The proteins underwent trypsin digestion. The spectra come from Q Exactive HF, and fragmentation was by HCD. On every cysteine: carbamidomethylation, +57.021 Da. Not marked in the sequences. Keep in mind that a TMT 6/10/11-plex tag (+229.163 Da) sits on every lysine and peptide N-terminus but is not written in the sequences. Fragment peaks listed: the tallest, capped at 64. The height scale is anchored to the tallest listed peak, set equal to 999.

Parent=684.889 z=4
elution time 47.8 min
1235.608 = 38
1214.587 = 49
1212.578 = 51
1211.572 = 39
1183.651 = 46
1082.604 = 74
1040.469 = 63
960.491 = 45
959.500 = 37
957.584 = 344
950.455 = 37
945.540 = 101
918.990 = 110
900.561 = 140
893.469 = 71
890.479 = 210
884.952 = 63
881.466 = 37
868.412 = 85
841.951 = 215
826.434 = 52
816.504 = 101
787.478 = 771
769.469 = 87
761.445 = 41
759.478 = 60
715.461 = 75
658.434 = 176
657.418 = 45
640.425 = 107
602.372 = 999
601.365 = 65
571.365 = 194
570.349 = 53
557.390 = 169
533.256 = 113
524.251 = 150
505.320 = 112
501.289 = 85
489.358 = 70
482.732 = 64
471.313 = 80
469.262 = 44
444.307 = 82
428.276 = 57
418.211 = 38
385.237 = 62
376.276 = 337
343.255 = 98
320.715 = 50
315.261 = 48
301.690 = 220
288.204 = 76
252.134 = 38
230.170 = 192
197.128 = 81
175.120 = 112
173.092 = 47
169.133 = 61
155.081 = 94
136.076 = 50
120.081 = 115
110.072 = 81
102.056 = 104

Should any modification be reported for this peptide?
No, there is none to report.

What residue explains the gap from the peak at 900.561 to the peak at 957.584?
Measured gap 57.023 versus residue mass 57.021: a match to glycine (G).

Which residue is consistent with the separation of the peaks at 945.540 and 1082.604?
That is a gap of 137.064, so it matches histidine (H) (residue mass 137.059).

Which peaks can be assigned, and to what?
376.28 -> y1 +K, 505.32 -> y2 +E, 602.37 -> y3 +P, 301.69 -> y3++, 715.46 -> y4 +I, 816.50 -> y5 +T, 945.54 -> y6 +E, 1082.60 -> y7 +H, 1183.65 -> y8 +T, 841.95 -> y13++, 890.48 -> y14++ +P, 918.99 -> y15++ +G, 343.26 -> b1 +I, 444.31 -> b2 +T, 557.39 -> b3 +L, 658.43 -> b4 +T, 787.48 -> b5 +E, 900.56 -> b6 +I, 957.58 -> b7 +G, 640.43 -> b4-H2O, 769.47 -> b5-H2O, 315.26 -> a1, 759.48 -> a5, 155.08 -> internal-GP, 169.13 -> internal-PV-CO, 173.09 -> internal-TA, 197.13 -> internal-PV, 252.13 -> internal-GPP, 102.06 -> imm. E, 110.07 -> imm. H, 230.17 -> whole tag

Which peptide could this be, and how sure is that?
ITLTEIGPPVMTATHETIPEK [near certain, 99%]

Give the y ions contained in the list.
y1, y2, y3, y4, y5, y6, y7, y8, y13, y14 and y15.

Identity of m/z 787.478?
Peak m/z 787.478 -> b5: the first 5 residues (ITLTE), charge 1+.

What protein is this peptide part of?
Reticulon-1 (Rtn1, Q64548), residues 281 to 301.